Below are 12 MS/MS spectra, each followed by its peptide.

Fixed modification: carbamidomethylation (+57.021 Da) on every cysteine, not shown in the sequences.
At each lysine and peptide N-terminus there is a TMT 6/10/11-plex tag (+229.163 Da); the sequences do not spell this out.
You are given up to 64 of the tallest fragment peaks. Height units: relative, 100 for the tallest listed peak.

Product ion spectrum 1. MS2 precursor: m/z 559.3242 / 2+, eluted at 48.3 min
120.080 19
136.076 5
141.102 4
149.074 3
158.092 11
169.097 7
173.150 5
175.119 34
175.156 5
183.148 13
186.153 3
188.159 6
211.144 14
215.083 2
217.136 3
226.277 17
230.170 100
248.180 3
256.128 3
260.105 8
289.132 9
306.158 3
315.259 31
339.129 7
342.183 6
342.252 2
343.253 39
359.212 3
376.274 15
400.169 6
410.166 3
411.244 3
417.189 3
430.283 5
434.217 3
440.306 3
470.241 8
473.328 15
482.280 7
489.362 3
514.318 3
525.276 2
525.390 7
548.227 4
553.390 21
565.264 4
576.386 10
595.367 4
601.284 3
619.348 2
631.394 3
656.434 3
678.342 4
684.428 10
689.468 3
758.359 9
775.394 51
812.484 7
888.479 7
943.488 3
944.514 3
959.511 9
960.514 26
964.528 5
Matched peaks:
175.12 y1+
306.16 y2+
434.22 y3+
678.34 y5+
775.39 y6+
343.25 b1+
440.31 b2+
553.39 b3+
684.43 b4+
812.48 b5+
158.09 y1-NH3+
289.13 y2-NH3+
417.19 y3-NH3+
548.23 y4-NH3+
315.26 a1+
525.39 a3+
656.43 a4+
342.18 internal PIM
470.24 internal PIMQ
601.28 internal PIMQM
230.17 intact tag
Putative peptide: LPIMQMR 99%

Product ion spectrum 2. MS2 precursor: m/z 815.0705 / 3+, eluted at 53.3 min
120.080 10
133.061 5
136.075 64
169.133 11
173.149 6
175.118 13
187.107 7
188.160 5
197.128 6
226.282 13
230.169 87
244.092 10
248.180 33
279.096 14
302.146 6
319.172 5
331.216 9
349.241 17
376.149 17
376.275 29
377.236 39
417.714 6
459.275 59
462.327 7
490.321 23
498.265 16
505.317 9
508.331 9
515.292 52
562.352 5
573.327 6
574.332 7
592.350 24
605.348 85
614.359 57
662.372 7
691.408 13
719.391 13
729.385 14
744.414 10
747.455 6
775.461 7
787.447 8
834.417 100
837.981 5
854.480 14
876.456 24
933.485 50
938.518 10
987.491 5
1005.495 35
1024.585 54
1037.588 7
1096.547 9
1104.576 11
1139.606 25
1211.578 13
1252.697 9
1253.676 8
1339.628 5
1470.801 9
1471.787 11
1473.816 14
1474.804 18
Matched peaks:
175.12 y1+
319.17 y3+
515.29 y5+
614.36 y6+
729.39 y7+
876.46 y8+
1005.50 y9+
331.22 b1+
459.28 b2+
719.39 b4+
834.42 b5+
933.49 b6+
1096.55 b7+
1211.58 b8+
1339.63 b9+
302.15 y3-NH3+
498.27 y5-NH3+
987.49 y9-H2O+
169.13 internal VP-CO
197.13 internal VP
244.09 internal DQ
279.10 internal YD
376.15 internal PYD
120.08 Imm-F
136.08 Imm-Y
230.17 intact tag
Putative peptide: TQPYDVYDQVEFDVPVGSR 99%

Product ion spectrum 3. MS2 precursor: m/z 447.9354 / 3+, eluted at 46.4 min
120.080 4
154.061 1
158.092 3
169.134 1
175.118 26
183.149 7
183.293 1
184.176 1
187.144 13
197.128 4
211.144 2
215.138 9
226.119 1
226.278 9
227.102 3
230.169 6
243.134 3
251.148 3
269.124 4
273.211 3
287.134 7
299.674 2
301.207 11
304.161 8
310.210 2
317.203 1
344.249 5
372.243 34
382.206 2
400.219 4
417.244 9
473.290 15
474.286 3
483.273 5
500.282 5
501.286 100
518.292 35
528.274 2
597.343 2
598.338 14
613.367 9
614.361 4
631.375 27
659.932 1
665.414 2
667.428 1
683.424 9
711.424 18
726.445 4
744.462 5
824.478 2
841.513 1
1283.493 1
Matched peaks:
175.12 y1+
304.16 y2+
417.24 y3+
518.29 y4+
631.38 y5+
744.46 y6+
841.51 y7+
301.21 b1+
372.24 b2+
501.29 b3+
598.34 b4+
711.42 b5+
158.09 y1-NH3+
287.13 y2-NH3+
400.22 y3-NH3+
500.28 y4-H2O+
613.37 y5-H2O+
726.45 y6-H2O+
824.48 y7-NH3+
483.27 b3-H2O+
273.21 a1+
344.25 a2+
473.29 a3+
683.42 a5+
183.15 internal PL-CO
187.14 internal LT-CO
197.13 internal LT-H2O
211.14 internal PL
215.14 internal LT
227.10 internal EP
243.13 internal LE
230.17 intact tag
Putative peptide: AAEPLLTLER 99%

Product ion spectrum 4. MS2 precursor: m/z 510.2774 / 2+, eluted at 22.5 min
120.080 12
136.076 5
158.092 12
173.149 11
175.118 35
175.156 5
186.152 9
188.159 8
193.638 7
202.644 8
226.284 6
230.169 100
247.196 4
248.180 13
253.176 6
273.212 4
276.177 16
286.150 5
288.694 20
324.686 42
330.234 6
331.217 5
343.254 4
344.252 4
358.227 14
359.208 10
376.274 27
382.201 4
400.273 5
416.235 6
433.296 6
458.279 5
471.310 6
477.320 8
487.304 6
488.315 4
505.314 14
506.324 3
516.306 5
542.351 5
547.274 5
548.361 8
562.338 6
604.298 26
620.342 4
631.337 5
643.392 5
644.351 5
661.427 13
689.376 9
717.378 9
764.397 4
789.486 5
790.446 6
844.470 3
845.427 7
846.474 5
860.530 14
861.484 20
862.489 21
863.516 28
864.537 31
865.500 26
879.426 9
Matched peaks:
175.12 y1+
416.24 b2+
547.27 b3+
604.30 b4+
717.38 b5+
845.43 b6+
158.09 y1-NH3+
286.15 y2-NH3+
230.17 intact tag
Putative peptide: GEMGLQR 90%

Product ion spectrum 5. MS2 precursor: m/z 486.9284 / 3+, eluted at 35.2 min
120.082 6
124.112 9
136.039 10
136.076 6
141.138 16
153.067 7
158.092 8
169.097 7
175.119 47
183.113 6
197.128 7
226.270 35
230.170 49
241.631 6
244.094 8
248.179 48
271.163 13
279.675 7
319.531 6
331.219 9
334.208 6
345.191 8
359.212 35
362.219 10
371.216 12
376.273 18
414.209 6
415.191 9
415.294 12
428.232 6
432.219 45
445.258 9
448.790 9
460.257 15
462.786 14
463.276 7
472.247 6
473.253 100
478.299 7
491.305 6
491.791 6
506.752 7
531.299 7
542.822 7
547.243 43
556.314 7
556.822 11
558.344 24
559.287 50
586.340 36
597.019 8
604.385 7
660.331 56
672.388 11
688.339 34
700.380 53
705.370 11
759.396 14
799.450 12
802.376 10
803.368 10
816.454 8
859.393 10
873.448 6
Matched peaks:
175.12 y1+
432.22 y3+
547.24 y4+
660.33 y5+
759.40 y6+
873.45 y7+
359.21 b1+
473.25 b2+
586.34 b3+
700.38 b4+
799.45 b5+
158.09 y1-NH3+
414.21 y3-H2O+
415.19 y3-NH3+
331.22 a1+
445.26 a2+
558.34 a3+
672.39 a4+
244.09 internal DQ
230.17 intact tag
Putative peptide: ENINVLDQER 99%

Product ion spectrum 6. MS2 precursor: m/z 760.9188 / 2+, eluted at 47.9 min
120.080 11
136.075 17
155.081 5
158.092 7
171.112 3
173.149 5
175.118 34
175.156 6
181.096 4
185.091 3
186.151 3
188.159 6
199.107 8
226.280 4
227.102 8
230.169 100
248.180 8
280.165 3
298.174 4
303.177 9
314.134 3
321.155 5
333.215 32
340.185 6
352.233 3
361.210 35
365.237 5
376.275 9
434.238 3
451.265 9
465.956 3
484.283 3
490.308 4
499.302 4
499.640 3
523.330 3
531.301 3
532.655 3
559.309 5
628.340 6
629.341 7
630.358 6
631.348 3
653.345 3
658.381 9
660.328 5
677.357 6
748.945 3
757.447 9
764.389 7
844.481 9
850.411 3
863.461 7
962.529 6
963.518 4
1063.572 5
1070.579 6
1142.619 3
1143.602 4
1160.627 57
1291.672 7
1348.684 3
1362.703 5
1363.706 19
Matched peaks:
175.12 y1+
451.27 y3+
677.36 y5+
764.39 y6+
863.46 y7+
962.53 y8+
1063.57 y9+
1160.63 y10+
361.21 b1+
559.31 b3+
658.38 b4+
757.45 b5+
844.48 b6+
1070.58 b8+
158.09 y1-NH3+
321.16 y2-NH3+
434.24 y3-NH3+
660.33 y5-NH3+
1142.62 y10-H2O+
1143.60 y10-NH3+
333.22 a1+
171.11 internal PT-CO
181.10 internal PT-H2O
185.09 internal SP
199.11 internal PT
227.10 internal PE
280.17 internal PTV-H2O
298.17 internal PTV
314.13 internal SPE
340.19 internal PEL
136.08 Imm-Y
230.17 intact tag
Putative peptide: MPTVVSPELYR 99%

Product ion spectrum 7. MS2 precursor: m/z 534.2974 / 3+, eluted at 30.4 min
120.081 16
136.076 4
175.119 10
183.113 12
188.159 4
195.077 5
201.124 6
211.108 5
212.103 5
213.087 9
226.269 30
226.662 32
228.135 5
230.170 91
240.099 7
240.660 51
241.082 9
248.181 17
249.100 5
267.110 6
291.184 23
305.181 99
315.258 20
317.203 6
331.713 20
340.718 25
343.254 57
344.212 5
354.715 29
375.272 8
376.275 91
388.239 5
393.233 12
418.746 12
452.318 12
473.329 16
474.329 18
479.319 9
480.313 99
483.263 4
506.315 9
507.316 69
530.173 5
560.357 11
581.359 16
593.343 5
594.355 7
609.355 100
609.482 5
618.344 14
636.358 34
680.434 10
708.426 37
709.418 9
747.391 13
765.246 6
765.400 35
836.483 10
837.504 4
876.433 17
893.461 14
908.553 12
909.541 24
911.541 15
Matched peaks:
376.28 y1+
507.32 y2+
636.36 y3+
765.40 y4+
893.46 y5+
343.25 b1+
480.31 b2+
240.66 b2++
609.36 b3+
305.18 b3++
708.43 b4+
354.72 b4++
836.48 b5+
418.75 b5++
483.26 b6++
618.34 y3-H2O+
747.39 y4-H2O+
876.43 y5-NH3+
315.26 a1+
452.32 a2+
581.36 a3+
680.43 a4+
228.14 internal VQ
249.10 internal HE-H2O
267.11 internal HE
230.17 intact tag
Putative peptide: IHEVQEEMK 99%

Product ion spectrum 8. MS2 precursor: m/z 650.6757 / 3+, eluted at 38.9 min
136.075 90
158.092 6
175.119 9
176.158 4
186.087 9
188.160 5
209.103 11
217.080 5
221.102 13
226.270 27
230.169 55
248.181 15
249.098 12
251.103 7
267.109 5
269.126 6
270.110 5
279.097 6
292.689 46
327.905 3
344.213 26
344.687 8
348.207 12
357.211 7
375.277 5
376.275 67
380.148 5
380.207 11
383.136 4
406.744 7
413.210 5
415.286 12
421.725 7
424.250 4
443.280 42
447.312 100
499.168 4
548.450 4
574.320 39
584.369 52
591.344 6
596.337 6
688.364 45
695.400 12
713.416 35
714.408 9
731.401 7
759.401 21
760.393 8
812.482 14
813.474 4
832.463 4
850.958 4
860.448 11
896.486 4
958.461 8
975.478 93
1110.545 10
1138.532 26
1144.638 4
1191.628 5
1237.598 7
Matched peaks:
376.28 y1+
447.31 y2+
584.37 y3+
292.69 y3++
713.42 y4+
357.21 y4++
812.48 y5+
406.74 y5++
1191.63 y8+
344.21 b1+
443.28 b2+
574.32 b3+
688.36 b4+
759.40 b5+
860.45 b6+
975.48 b7+
1138.53 b8+
1237.60 b9+
695.40 y4-H2O+
348.21 y4-H2O++
415.29 a2+
731.40 a5+
1110.55 a8+
158.09 internal NA-CO
186.09 internal NA
209.10 internal HA
217.08 internal TD
249.10 internal EH-H2O
251.10 internal DY-CO
267.11 internal EH
279.10 internal DY
136.08 Imm-Y
230.17 intact tag
Putative peptide: NVMNATDYVEHAK 99%

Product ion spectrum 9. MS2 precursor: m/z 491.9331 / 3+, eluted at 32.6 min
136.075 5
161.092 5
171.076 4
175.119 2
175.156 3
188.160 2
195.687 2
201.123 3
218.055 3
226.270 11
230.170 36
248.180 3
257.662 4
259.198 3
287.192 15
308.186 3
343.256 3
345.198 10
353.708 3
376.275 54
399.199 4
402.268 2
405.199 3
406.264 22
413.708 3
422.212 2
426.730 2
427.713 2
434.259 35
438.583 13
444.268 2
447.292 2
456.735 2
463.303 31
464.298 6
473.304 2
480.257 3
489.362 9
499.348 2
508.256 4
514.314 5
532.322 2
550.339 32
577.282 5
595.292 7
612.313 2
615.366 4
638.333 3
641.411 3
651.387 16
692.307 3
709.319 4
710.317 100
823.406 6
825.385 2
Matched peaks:
376.28 y1+
463.30 y2+
550.34 y3+
651.39 y4+
345.20 b1+
508.26 b2+
595.29 b3+
710.32 b4+
823.41 b5+
577.28 b3-H2O+
692.31 b4-H2O+
136.08 Imm-Y
230.17 intact tag
Putative peptide: DYSDITSSK 99%

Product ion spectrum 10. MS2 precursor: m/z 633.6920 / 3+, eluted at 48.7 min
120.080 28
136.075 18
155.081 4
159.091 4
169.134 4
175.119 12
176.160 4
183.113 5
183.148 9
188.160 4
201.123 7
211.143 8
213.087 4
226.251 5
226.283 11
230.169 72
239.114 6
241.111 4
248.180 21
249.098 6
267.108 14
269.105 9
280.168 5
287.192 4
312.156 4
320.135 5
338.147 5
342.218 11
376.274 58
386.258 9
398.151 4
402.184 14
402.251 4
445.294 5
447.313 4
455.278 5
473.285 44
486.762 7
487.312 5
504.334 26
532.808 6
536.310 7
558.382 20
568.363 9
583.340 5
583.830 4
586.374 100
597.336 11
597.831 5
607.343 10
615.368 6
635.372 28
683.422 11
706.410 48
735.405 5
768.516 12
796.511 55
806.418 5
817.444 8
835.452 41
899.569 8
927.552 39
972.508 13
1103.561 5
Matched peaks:
376.27 y1+
504.33 y2+
635.37 y3+
706.41 y4+
835.45 y5+
972.51 y6+
486.76 y6++
1103.56 y7+
287.19 b1+
386.26 b2+
586.37 b4+
683.42 b5+
796.51 b6+
927.55 b7+
532.81 b8++
817.44 y5-H2O+
455.28 b3-H2O+
568.36 b4-H2O+
445.29 a3+
558.38 a4+
768.52 a6+
183.11 internal SI-H2O
183.15 internal IP-CO
201.12 internal SI
211.14 internal IP
239.11 internal HE-CO
241.11 internal MH-CO
249.10 internal HE-H2O
267.11 internal HE
269.11 internal MH
320.14 internal HEA-H2O
338.15 internal HEA
398.15 internal MHE
230.17 intact tag
Putative peptide: GVSIPLMHEAMQK 99%

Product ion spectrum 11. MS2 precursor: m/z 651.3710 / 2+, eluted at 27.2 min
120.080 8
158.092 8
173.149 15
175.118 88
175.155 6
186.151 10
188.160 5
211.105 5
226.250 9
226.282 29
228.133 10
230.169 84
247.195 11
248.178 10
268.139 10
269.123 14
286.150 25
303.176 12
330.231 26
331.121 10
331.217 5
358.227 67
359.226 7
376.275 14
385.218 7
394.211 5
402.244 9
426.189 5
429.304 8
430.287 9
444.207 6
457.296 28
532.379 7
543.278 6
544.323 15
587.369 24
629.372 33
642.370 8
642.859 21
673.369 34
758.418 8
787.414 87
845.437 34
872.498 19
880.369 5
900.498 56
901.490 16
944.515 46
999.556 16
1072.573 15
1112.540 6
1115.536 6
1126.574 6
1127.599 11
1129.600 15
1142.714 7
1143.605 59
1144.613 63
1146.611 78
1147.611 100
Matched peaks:
175.12 y1+
303.18 y2+
402.24 y3+
629.37 y5+
758.42 y6+
845.44 y7+
944.52 y8+
358.23 b1+
457.30 b2+
544.32 b3+
673.37 b4+
787.41 b5+
900.50 b6+
999.56 b7+
158.09 y1-NH3+
286.15 y2-NH3+
385.22 y3-NH3+
330.23 a1+
429.30 a2+
872.50 a6+
642.37 prec-H2O++
642.86 prec-NH3++
228.13 internal NL
331.12 internal SEN
444.21 internal SENL
230.17 intact tag
Putative peptide: QVSENLVQR 99%

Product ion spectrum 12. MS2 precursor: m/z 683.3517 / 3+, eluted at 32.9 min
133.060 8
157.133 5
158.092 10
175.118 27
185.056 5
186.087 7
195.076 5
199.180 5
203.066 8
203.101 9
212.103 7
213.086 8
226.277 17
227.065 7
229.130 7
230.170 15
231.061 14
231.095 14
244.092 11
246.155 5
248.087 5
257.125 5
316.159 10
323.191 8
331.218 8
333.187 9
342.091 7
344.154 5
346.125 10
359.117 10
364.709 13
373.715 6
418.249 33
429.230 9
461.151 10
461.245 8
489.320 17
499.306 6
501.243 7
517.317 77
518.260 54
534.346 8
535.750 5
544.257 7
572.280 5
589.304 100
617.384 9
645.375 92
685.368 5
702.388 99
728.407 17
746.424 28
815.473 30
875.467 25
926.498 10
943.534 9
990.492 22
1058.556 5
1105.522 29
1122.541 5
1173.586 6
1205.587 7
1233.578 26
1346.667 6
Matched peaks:
175.12 y1+
246.16 y2+
333.19 y3+
461.25 y4+
589.30 y6+
702.39 y7+
815.47 y8+
943.53 y9+
1058.56 y10+
1173.59 y11+
331.22 b1+
418.25 b2+
517.32 b3+
645.38 b4+
746.42 b5+
875.47 b6+
990.49 b7+
1105.52 b8+
1233.58 b9+
1346.67 b10+
158.09 y1-NH3+
229.13 y2-NH3+
316.16 y3-NH3+
501.24 y5-NH3+
572.28 y6-NH3+
685.37 y7-NH3+
926.50 y9-NH3+
499.31 b3-H2O+
728.41 b5-H2O+
489.32 a3+
617.38 a4+
1205.59 a9+
186.09 internal GQ
203.07 internal DD-CO
203.10 internal TE-CO
213.09 internal TE-H2O
231.06 internal DD
231.10 internal TE
244.09 internal DQ
257.13 internal AGQ
344.15 internal AGQS
346.13 internal TED
359.12 internal DDQ
461.15 internal TEDD
230.17 intact tag
Putative peptide: TSVQTEDDQLIAGQSAR 99%

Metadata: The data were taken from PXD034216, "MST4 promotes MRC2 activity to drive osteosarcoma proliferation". The biological source of the sample is Homo sapiens. The sample: strain: SaOS-2; material: osteosarcoma cells; tmt mix: MST4 overexpression and empty vector control, three replicates each. Digested with trypsin. Instrument: Orbitrap Fusion (fragmentation by HCD).